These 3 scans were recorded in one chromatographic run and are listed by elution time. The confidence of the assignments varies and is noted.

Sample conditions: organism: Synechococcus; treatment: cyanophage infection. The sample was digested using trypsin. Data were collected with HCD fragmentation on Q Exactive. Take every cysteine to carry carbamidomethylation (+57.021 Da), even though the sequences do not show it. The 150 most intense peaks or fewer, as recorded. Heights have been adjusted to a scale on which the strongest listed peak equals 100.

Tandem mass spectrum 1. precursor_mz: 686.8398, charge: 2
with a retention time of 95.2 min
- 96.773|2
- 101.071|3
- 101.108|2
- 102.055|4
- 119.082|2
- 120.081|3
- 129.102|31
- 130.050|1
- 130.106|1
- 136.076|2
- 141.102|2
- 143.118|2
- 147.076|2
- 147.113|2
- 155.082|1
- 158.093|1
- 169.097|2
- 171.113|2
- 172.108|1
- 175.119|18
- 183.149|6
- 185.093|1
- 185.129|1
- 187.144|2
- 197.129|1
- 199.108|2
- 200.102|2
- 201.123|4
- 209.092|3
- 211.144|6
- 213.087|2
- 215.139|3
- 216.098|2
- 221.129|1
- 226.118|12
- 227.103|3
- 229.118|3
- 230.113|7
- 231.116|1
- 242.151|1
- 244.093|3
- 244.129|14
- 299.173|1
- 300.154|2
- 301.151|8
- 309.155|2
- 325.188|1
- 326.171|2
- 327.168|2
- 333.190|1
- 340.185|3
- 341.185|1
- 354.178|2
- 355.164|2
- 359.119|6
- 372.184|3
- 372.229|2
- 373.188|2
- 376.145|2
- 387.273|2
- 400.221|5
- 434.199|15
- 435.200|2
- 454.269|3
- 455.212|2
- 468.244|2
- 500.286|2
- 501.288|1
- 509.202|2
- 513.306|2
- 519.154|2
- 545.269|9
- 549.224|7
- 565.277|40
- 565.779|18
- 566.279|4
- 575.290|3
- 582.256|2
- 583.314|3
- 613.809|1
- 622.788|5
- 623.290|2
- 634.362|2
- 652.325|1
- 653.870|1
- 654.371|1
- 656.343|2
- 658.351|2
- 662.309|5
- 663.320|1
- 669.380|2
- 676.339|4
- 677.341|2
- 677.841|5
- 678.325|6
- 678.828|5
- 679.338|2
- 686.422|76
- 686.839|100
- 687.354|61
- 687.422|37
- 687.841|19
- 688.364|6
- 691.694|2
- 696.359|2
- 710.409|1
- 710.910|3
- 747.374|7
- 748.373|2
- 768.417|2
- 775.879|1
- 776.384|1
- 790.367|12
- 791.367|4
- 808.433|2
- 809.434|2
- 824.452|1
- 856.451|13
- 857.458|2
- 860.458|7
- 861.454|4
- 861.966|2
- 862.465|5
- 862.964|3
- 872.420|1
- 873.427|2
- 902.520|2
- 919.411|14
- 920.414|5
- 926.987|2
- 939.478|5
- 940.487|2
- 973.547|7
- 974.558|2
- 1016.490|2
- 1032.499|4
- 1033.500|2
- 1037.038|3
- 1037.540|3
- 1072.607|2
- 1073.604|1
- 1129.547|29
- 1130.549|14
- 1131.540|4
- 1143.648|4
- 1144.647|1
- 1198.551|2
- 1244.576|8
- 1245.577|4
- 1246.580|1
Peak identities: 175.12: y1 +R, 434.20: y4 +SGD, 549.22: y5 +D, 662.31: y6 +I, 790.37: y7 +Q, 919.41: y8 +E, 1032.50: y9 +L, 1129.55: y10 +P, 565.28: y10(2+), 1244.58: y11 +D, 622.79: y11(2+), 244.13: b2 +KD, 454.27: b4 +PL, 583.31: b5 +E, 824.45: b7 +QI, 939.48: b8 +D, 1198.55: b11 +SGD, 158.09: y1-NH3, 226.12: b2-H2O, 227.10: b2-NH3, 101.11: a1, 678.33: precursor-NH3(2+), 686.84: precursor(2+), 183.15: internal-PL-CO, 185.09: internal-DP-CO, 201.12: internal-ID-CO, 211.14: internal-PL, 213.09: internal-DP, 229.12: internal-ID, 242.15: internal-QI, 326.17: internal-DPL, 340.19: internal-PLE, 455.21: internal-DPLE, 468.24: internal-PLEQ, 696.36: internal-PLEQID, 101.07: Q immonium, 102.06: E immonium, 435.20: y4 iso1, 565.78: y10(2+) iso1, 566.28: y10(2+) iso2, 623.29: y11(2+) iso1, 678.83: precursor-NH3(2+) iso1, 791.37: y7 iso1, 920.41: y8 iso1, 940.49: b8 iso1, 1033.50: y9 iso1, 1130.55: y10 iso1, 1245.58: y11 iso1, 1246.58: y11 iso2
Matches:
#1 KDPLEQIDSGDR, firm, 99%

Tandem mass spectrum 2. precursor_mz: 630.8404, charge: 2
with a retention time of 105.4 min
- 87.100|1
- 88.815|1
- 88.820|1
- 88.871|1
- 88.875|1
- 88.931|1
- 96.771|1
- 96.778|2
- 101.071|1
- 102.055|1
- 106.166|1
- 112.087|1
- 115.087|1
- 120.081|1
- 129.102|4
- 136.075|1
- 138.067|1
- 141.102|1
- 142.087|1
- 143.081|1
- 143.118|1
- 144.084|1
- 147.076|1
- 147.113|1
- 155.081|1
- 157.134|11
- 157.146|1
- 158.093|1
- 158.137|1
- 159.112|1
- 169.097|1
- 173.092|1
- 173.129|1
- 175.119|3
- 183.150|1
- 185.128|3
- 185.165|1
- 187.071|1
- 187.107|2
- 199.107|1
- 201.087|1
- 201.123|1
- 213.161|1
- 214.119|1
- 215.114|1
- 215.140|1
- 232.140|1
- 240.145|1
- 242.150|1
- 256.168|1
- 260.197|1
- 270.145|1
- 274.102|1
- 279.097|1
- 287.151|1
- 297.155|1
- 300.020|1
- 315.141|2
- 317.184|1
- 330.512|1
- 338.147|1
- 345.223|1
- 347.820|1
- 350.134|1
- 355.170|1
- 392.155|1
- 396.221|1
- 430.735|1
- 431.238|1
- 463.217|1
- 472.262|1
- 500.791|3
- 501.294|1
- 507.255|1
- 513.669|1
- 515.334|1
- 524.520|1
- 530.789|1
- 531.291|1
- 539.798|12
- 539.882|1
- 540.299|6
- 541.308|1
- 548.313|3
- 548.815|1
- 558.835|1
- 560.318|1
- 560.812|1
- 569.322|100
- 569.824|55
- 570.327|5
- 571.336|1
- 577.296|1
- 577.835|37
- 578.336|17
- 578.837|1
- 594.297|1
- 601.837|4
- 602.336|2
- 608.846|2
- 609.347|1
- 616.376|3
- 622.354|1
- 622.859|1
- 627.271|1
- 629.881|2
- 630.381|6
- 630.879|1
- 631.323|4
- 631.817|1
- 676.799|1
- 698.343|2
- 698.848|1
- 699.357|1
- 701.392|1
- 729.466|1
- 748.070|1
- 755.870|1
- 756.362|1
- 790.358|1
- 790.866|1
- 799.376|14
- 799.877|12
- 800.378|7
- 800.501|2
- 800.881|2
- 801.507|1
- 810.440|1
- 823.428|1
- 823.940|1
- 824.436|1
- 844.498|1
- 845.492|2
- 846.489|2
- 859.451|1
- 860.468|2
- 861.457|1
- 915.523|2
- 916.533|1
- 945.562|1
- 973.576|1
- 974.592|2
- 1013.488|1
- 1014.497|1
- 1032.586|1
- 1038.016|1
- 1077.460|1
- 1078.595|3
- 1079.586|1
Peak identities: 175.12: y1 +R, 232.14: y2 +G, 345.22: y3 +I, 515.33: y5 +GL, 616.38: y6 +T, 729.47: y7 +I, 800.50: y8 +A, 915.52: y9 +D, 158.09: y1-NH3, 215.11: y2-NH3, 112.09: R-NH3 immonium, 801.51: y8 iso1, 916.53: y9 iso1
Matches:
#1 (ac)-M(ox)RDAITGLIGR, good, 90%

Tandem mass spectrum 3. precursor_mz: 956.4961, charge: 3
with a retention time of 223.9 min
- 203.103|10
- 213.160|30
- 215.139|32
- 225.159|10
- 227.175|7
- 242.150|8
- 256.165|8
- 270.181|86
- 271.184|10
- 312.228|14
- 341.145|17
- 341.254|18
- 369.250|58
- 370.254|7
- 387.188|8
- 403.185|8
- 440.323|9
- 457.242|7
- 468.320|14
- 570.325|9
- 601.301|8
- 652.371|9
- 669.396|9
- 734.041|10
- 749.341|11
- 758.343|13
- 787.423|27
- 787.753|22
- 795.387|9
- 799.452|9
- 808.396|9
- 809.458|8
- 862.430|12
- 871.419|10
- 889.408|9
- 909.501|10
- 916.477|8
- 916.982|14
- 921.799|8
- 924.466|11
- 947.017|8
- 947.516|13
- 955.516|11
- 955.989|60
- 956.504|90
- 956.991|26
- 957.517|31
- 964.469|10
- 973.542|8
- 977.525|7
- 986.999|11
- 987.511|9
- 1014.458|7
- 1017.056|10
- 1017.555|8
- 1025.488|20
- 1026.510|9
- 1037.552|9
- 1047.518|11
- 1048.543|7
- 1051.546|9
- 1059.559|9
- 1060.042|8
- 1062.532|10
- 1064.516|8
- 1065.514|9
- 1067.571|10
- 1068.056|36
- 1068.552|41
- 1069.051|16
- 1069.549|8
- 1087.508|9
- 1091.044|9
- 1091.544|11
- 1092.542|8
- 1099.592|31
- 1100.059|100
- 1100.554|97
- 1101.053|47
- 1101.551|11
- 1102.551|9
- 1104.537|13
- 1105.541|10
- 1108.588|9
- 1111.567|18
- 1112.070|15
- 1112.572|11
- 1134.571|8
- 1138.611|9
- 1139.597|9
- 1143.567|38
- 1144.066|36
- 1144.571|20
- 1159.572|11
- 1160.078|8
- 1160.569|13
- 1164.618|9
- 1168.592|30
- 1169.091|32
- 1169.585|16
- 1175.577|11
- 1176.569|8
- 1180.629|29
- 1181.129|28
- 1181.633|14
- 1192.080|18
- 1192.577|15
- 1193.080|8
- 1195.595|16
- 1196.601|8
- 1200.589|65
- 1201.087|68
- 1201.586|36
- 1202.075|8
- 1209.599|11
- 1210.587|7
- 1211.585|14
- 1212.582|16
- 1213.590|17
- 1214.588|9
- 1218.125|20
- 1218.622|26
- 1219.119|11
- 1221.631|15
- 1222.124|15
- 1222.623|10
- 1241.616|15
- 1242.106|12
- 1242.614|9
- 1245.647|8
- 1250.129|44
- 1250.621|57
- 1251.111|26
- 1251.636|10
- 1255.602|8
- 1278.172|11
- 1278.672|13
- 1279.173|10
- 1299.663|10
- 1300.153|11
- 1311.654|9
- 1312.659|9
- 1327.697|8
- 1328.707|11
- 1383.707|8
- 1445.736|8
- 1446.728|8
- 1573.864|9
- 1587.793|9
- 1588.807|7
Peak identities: 924.47: y8, 1037.55: y9 +L, 1108.59: y10 +A, 1245.65: y11 +H, 1445.74: y13 +AE, 1587.79: y15 +AA, 987.00: y19(2+), 1100.06: y21(2+) +PE, 1143.57: y22(2+) +S, 1200.59: y23(2+) +N, 1250.13: y24(2+) +V, 1299.66: y25(2+) +V, 270.18: b3 +GVL, 369.25: b4 +V, 468.32: b5 +V, 669.40: b7 +NS, 1068.06: y21-CH4SO(2+), 1091.04: y21-H2O(2+), 1111.57: y22-CH4SO(2+), 1134.57: y22-H2O(2+), 1168.59: y23-CH4SO(2+), 1192.08: y23-NH3(2+), 1218.13: y24-CH4SO(2+), 1241.62: y24-NH3(2+), 652.37: b7-NH3, 1048.54: b11-H2O, 341.25: a4, 440.32: a5, 956.50: precursor(3+), 256.17: internal-IAA, 312.23: internal-VLV, 271.18: b3 iso1, 370.25: b4 iso1, 1068.55: y21-CH4SO(2+) iso1, 1069.05: y21-CH4SO(2+) iso2, 1069.55: y21-CH4SO(2+) iso3, 1091.54: y21-H2O(2+) iso1, 1100.55: y21(2+) iso1, 1101.05: y21(2+) iso2, 1101.55: y21(2+) iso3, 1112.07: y22-CH4SO(2+) iso1, 1112.57: y22-CH4SO(2+) iso2, 1144.07: y22(2+) iso1, 1144.57: y22(2+) iso2, 1169.09: y23-CH4SO(2+) iso1, 1169.59: y23-CH4SO(2+) iso2, 1192.58: y23-NH3(2+) iso1, 1193.08: y23-NH3(2+) iso2, 1201.09: y23(2+) iso1, 1201.59: y23(2+) iso2, 1218.62: y24-CH4SO(2+) iso1, 1219.12: y24-CH4SO(2+) iso2, 1250.62: y24(2+) iso1, 1446.73: y13 iso1, 1588.81: y15 iso1
Matches:
#1 GVLVVNSPEGNTIAAAEHALAMM(ox)LSLSR, tentative, 45%
#2 GVLVVNSPEGNTIAAAEHALAM(ox)MLSLSR, tentative, 40%
Same sequence; the site is what is uncertain.